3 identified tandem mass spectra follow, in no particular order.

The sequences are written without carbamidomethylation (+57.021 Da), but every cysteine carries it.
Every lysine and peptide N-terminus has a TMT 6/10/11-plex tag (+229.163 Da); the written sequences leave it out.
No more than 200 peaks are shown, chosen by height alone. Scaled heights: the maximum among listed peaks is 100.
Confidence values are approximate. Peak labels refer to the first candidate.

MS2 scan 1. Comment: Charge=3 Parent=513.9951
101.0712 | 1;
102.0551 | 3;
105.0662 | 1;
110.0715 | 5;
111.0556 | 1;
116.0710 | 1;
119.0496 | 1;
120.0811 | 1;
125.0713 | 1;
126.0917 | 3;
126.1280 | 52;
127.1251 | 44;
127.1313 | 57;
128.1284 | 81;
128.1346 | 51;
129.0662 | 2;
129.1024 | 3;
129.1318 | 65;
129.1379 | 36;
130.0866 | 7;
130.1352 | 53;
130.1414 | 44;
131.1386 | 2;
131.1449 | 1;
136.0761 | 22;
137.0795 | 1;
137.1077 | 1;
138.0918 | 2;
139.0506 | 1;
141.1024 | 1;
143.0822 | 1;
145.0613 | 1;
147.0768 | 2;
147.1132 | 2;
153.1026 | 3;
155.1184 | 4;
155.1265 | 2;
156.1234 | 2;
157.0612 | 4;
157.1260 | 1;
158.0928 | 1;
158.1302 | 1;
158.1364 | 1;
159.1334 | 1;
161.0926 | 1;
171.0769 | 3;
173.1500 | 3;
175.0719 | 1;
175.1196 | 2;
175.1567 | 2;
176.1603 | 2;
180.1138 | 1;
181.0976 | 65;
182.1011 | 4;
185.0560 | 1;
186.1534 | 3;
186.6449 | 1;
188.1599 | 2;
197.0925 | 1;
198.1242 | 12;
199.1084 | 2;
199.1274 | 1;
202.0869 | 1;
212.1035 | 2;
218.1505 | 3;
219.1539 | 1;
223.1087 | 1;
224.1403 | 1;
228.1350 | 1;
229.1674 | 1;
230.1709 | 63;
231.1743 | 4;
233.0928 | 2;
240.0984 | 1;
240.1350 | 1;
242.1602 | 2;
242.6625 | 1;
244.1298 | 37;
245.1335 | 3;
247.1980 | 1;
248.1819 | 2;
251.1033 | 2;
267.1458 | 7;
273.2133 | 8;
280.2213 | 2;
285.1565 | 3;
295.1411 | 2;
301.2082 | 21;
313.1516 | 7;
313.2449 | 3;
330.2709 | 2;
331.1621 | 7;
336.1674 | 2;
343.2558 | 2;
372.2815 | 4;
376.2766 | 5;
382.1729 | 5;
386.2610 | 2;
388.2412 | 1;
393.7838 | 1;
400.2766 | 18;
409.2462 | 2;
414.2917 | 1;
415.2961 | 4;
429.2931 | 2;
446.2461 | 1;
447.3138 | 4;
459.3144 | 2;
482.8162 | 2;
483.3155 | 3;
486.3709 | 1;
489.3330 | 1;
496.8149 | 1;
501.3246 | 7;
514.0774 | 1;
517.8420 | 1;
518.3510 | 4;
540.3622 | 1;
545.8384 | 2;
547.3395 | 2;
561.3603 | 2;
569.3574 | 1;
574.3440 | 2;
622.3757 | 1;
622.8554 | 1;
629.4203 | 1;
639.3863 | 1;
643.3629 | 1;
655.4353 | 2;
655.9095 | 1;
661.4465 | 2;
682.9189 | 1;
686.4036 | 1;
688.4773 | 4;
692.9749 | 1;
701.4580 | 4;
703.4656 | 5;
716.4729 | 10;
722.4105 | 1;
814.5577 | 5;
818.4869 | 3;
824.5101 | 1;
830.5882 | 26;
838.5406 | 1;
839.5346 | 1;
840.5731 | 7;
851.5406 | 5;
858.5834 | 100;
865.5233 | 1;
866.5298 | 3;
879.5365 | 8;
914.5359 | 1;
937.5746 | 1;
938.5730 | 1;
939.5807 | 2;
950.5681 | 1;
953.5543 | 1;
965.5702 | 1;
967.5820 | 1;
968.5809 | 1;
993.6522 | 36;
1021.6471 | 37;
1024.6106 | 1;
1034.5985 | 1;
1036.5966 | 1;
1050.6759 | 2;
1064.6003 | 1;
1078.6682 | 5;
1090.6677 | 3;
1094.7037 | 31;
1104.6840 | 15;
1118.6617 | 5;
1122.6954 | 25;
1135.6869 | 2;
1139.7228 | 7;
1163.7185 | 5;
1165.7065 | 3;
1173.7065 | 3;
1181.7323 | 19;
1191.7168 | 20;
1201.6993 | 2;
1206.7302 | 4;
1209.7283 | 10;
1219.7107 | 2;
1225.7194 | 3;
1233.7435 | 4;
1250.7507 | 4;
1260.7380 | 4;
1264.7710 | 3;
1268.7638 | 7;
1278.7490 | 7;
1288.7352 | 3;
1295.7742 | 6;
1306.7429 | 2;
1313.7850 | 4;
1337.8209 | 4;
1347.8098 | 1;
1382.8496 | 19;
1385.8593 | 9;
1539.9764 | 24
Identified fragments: y1 +K at 376.2766, y2 +A at 447.3138, y4 +IT at 661.4465, y5 +Y at 824.5101, y6 +E at 953.5543, b2 +KE at 716.4729, b3 +Y at 879.5365, b4++ +I at 496.8149, b5++ +T at 547.3395, b6-NH3++ at 574.3440, a2 at 688.4773, a3 at 851.5406, p at 1539.9764, immonium E at 102.0551, immonium Y at 136.0761, intact tag at 230.1709, reporter ion at 126.1280, reporter ion at 127.1251, reporter ion at 127.1313, reporter ion at 128.1284, reporter ion at 128.1346, reporter ion at 129.1318, reporter ion at 129.1379, reporter ion at 130.1352, reporter ion at 130.1414, reporter ion at 131.1386, reporter ion at 131.1449, immonium Y 13C at 137.0795, intact tag 13C at 231.1743
Matches:
* KEYITAK (90%)
PTMs: only the fixed ones

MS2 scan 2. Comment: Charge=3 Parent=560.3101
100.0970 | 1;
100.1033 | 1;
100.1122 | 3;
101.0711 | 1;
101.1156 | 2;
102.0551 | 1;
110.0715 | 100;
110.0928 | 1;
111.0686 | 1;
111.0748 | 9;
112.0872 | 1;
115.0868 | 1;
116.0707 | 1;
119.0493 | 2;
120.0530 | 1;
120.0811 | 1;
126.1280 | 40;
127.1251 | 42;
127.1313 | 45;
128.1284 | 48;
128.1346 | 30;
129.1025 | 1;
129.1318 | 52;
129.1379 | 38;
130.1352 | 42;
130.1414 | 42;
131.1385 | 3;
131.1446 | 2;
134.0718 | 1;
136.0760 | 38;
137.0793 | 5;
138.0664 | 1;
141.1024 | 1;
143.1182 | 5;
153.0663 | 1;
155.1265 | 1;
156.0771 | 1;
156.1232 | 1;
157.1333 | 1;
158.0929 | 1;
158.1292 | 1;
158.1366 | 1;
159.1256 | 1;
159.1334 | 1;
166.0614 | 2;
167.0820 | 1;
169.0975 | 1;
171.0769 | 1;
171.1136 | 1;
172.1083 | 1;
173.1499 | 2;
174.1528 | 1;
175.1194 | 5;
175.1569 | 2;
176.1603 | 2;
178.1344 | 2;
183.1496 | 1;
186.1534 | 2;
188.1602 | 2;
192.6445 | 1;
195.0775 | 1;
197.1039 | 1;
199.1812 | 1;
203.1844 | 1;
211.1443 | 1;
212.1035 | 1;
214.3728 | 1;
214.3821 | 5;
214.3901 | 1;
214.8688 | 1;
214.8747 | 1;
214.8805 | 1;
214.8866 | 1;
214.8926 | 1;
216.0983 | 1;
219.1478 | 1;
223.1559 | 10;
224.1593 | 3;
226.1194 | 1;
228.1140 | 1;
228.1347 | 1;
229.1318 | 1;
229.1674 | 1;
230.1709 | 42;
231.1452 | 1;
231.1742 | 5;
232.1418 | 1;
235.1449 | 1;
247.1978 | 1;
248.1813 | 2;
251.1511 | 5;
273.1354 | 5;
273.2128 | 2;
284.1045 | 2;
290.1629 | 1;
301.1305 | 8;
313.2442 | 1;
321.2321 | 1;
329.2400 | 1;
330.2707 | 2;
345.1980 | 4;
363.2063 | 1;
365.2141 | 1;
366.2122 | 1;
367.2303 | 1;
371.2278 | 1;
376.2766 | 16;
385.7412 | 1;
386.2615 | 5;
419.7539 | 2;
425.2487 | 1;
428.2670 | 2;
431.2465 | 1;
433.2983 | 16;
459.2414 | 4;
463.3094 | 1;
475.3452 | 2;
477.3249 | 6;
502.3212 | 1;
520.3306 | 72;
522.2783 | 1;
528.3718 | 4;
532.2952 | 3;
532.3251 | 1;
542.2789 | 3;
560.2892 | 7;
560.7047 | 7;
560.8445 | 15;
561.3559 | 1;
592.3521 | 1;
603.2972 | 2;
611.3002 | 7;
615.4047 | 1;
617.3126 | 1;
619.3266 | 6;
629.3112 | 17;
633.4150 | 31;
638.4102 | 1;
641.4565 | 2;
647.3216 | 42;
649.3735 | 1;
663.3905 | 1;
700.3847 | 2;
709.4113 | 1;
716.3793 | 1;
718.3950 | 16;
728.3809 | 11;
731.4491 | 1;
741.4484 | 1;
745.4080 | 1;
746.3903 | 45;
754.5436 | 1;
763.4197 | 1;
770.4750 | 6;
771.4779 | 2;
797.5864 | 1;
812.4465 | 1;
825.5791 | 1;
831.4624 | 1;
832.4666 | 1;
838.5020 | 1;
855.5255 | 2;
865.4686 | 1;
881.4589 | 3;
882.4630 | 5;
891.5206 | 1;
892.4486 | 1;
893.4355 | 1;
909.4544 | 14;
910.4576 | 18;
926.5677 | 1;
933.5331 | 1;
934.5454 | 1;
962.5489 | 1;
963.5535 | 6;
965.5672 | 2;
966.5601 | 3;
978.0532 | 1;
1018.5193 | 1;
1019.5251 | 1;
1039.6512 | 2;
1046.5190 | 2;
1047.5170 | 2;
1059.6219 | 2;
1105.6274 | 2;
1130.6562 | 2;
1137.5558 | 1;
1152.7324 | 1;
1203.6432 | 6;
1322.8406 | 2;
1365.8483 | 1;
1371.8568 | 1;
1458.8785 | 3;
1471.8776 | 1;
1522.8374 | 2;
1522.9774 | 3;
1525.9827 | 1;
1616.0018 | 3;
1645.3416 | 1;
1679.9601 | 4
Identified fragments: y1 +K at 376.2766, y2 +G at 433.2983, y3 +S at 520.3306, y4 +I at 633.4150, y5 +H at 770.4750, y5++ at 385.7412, y6 +Y at 933.5331, b1 +D at 345.1980, b2 +N at 459.2414, b4 +TS at 647.3216, b5 +V at 746.3903, b6 +Y at 909.4544, b7 +H at 1046.5190, y3-H2O at 502.3212, y4-H2O at 615.4047, b3-H2O at 542.2789, b4-H2O at 629.3112, b5-H2O at 728.3809, a2 at 431.2465, a3 at 532.2952, a4 at 619.3266, a5 at 718.3950, a6 at 881.4589, a7 at 1018.5193, NT internal at 216.0983, HI-CO internal at 223.1559, HI internal at 251.1511, YH-CO internal at 273.1354, YH internal at 301.1305, immonium H at 110.0715, immonium Y at 136.0760, intact tag at 230.1709, reporter ion at 126.1280, reporter ion at 127.1251, reporter ion at 127.1313, reporter ion at 128.1284, reporter ion at 128.1346, reporter ion at 129.1318, reporter ion at 129.1379, reporter ion at 130.1352, reporter ion at 130.1414, reporter ion at 131.1385, reporter ion at 131.1446, immonium H 13C at 111.0748, immonium Y 13C at 137.0793, HI-CO internal 13C at 224.1593, intact tag 13C at 231.1742, y5 13C at 771.4779, a7 13C at 1019.5251, b7 13C at 1047.5170
Matches:
* DNTSVYHISGK (99%)
PTMs: only the fixed ones

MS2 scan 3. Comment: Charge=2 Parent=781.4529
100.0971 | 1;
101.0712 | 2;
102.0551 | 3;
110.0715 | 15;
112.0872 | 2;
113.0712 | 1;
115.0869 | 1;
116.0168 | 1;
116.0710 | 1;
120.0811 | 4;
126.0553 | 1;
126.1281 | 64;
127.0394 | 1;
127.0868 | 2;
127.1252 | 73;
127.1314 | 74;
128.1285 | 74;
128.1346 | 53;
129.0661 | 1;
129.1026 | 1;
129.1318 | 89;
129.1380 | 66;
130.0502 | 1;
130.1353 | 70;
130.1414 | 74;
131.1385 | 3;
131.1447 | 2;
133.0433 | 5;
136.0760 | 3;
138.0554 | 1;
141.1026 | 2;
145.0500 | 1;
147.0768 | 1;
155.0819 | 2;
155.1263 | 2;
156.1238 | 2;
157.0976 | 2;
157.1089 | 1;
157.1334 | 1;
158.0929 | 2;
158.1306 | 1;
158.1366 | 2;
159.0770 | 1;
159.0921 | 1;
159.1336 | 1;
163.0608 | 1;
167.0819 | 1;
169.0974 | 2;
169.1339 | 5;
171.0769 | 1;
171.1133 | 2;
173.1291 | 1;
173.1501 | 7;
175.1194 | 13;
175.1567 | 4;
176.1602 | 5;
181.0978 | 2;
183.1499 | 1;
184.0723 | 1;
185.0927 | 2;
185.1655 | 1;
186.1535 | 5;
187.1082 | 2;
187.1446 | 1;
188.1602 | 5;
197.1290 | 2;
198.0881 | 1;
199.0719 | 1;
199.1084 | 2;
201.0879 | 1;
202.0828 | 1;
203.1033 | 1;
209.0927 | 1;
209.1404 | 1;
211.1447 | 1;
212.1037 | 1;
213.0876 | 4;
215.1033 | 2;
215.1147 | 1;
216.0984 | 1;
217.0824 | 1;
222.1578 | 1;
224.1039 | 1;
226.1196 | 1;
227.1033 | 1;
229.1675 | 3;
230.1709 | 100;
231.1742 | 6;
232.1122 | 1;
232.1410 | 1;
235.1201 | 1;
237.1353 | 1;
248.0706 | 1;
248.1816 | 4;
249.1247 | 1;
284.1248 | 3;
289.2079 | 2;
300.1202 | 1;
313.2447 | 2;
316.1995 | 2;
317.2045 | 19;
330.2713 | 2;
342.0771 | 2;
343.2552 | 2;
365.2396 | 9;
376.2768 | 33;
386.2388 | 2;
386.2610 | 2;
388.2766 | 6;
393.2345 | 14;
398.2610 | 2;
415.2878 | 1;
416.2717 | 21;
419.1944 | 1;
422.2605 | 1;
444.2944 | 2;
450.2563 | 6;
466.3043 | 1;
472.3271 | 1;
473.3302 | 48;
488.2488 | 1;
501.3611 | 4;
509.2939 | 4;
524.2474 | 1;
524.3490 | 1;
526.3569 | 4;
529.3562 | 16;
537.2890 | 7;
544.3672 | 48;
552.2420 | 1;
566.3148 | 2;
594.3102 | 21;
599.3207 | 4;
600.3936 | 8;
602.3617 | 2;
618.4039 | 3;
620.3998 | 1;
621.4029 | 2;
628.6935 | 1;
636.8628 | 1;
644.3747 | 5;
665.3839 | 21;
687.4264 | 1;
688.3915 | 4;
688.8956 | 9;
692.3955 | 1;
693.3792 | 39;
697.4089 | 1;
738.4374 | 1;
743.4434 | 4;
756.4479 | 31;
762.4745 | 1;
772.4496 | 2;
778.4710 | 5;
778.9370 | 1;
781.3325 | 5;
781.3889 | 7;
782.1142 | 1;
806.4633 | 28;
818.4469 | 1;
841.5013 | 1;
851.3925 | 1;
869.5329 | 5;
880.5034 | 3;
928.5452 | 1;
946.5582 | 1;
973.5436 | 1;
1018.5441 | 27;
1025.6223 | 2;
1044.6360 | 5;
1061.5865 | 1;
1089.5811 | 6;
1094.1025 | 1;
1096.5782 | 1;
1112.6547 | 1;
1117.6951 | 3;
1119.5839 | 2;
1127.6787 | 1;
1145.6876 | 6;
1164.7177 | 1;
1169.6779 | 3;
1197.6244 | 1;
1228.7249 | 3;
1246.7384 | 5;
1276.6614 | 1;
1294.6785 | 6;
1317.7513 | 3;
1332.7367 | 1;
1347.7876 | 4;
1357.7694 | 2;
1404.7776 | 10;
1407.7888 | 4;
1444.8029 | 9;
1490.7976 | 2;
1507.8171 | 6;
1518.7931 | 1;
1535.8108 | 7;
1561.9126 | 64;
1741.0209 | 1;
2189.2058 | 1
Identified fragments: y1 +K at 376.2768, y2 +P at 473.3302, y3 +A at 544.3672, y5 +PD at 756.4479, y6 +L at 869.5329, y8 +GV at 1025.6223, y9 +S at 1112.6547, y10 +G at 1169.6779, b1 +Y at 393.2345, b2 +G at 450.2563, b3 +S at 537.2890, b4 +G at 594.3102, b5 +V at 693.3792, b6 +L at 806.4633, b8 +PD at 1018.5441, b9 +A at 1089.5811, y3-H2O at 526.3569, y5-H2O at 738.4374, a1 at 365.2396, a2 at 422.2605, a3 at 509.2939, a4 at 566.3148, a5 at 665.3839, a6 at 778.4710, a9 at 1061.5865, p-H2O++ at 772.4496, p at 1561.9126, GSG-H2O internal at 184.0723, GSG internal at 202.0828, PDA internal at 284.1248, immonium Y at 136.0760, intact tag at 230.1709, reporter ion at 126.1281, reporter ion at 127.1252, reporter ion at 127.1314, reporter ion at 128.1285, reporter ion at 128.1346, reporter ion at 129.1318, reporter ion at 129.1380, reporter ion at 130.1353, reporter ion at 130.1414, reporter ion at 131.1385, reporter ion at 131.1447, intact tag 13C at 231.1742
Matches:
* YGSGVLPDAPK (99%)
PTMs: only the fixed ones

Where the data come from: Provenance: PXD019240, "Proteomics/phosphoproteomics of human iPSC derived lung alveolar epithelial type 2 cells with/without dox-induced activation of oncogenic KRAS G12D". The biological source of the sample is Homo sapiens. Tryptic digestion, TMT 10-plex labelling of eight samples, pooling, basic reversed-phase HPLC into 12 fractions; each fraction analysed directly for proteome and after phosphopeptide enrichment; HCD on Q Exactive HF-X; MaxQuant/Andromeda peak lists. The digesting enzyme was trypsin. The mass spectrometer was Q Exactive HF-X. Processing: isotope clusters collapsed and converted to charge 1; other peaks left as measured.